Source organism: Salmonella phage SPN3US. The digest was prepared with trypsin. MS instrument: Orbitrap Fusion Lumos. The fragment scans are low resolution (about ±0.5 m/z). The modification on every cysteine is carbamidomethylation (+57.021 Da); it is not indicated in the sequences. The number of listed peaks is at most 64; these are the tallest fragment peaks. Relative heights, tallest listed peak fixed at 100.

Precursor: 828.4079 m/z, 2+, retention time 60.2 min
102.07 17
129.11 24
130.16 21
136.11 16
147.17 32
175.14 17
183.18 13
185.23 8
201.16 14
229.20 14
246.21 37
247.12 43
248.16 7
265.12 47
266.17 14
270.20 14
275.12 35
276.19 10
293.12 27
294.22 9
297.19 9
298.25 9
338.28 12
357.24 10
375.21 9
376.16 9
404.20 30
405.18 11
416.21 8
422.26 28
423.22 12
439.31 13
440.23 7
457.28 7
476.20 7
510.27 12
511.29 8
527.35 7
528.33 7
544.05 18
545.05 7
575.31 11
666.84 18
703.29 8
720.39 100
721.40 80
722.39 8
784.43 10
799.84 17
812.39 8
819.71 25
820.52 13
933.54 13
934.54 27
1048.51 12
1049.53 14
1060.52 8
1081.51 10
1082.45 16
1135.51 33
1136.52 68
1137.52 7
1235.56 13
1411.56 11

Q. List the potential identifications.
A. EYEVSDNVPLATYR
P(correct): 90%
Runners-up: none close

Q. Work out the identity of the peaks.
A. 102.07 [a1]; 136.11 [Imm-Y]; 175.14 [y1]; 265.12 [a2]; 275.12 [b2-H2O]; 293.12 [b2]; 338.28 [y2]; 404.20 [b3-H2O]; 405.18 [b3-H2O isotope]; 422.26 [b3 or y3-NH3]; 439.31 [y3]; 510.27 [y4]; 703.29 [y6-NH3]; 720.39 [y6]; 933.54 [y8]; 1048.51 [y9]; 1135.51 [y10]

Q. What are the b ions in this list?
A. b2.